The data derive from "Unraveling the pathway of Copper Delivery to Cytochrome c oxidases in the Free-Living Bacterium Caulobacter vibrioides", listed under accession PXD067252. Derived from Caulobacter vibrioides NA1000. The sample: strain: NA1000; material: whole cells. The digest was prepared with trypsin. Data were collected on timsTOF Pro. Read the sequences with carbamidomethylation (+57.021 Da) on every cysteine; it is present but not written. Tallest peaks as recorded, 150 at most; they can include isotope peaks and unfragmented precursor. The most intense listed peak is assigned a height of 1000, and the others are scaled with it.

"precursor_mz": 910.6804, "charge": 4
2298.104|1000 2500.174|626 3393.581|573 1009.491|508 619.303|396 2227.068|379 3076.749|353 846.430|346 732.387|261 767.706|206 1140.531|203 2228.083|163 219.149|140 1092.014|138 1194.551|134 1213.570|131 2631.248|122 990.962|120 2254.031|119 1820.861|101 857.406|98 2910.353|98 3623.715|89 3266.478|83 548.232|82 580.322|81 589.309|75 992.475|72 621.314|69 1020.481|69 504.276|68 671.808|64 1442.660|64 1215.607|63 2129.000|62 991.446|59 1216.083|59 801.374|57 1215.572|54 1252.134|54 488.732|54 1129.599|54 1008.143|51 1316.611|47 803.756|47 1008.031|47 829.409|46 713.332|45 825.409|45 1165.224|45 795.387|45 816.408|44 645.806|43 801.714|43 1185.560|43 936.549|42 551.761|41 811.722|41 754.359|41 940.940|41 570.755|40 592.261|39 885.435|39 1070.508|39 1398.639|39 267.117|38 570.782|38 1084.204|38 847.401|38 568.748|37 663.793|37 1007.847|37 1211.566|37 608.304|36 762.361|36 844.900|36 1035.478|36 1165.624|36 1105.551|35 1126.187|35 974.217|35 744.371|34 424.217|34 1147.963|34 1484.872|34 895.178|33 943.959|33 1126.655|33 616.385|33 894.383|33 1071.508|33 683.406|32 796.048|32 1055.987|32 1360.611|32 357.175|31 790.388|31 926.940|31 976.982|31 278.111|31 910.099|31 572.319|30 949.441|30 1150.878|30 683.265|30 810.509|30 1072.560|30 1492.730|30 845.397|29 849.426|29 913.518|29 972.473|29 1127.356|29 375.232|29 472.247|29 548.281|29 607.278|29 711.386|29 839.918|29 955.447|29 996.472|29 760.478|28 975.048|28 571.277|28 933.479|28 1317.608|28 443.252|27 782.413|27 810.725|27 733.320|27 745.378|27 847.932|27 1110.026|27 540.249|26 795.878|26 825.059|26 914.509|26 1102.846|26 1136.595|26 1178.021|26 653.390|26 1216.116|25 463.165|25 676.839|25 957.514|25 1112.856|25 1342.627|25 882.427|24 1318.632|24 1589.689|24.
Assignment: FVGEDGQTIEHEVFKAPDAGVAMAMYNLDESIR
Confidence: good
Modifications: none; Monoisotopic mass: 3638.7021 Da; Precursor error: -2.6 ppm; Backbone bonds with an ion: 17 of 32; Protein match: Isocitrate dehydrogenase [NADP] (CCNA_02607, A0A0H3C9I5); Position in protein: 156-188; Taxon: Caulobacter vibrioides; Residues whose order the peaks leave open: F1-V2, E4-D5, G6-Q7, T8-H11, V13-A16, P17-V21, S31-R33
Explained peaks:
a2	219.149
int YN	278.111
y3	375.232
y4	504.276
b5	548.232
b11++	607.278
y5	619.303
b12++	671.808
y6	732.387
b7	733.320
y7-NH3	829.409
y7	846.430
b16-H2O++	885.435
y17++	926.940
y8-NH3	992.475
y8	1009.491
b20-NH3++	1055.987
y30+++	1112.856
y9	1140.531
y10-NH3	1194.551
y10	1211.566
y11	1342.627
b21	2227.068
b21 isotope	2228.083
b22	2298.104
b24	2500.174
b25	2631.248
y31	3393.581